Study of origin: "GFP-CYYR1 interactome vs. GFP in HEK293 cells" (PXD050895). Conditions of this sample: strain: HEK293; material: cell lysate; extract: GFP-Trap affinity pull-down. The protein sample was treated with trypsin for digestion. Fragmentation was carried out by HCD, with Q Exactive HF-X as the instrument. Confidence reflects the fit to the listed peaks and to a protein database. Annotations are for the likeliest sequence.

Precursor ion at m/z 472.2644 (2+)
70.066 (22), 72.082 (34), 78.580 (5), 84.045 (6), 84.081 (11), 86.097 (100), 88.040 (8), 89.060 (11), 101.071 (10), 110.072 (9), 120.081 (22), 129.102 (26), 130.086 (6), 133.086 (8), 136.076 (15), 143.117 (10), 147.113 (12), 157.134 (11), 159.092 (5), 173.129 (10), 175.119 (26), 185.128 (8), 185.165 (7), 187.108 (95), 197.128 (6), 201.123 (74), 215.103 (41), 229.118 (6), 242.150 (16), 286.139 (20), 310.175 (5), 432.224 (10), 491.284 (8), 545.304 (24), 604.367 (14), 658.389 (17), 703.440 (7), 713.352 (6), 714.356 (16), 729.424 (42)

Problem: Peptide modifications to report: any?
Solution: None.

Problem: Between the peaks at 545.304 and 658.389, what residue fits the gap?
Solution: They sit 113.085 apart, and that matches leucine or isoleucine (L/I) (residue mass 113.084).

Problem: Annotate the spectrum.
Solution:
m/z 175.12: y(1)
m/z 432.22: y(3)
m/z 545.30: y(4)
m/z 658.39: y(5)
m/z 729.42: y(6)
m/z 215.10: b(2)
m/z 286.14: b(3)
m/z 88.04: a(1)
m/z 187.11: a(2)
m/z 157.13: AL-CO internal
m/z 185.13: AL internal
m/z 242.15: LQ internal
m/z 72.08: imm. V
m/z 84.05: imm. E-H2O
m/z 86.10: imm. L/I
m/z 101.07: imm. Q

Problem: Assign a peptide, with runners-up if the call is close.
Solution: DVALLQER [fairly confident]; else DVAILQER [doubtful]
These differ only by I and L, which have the same mass.

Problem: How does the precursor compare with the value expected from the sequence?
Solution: m/z (calc) = 472.2640; error = +0.8 ppm.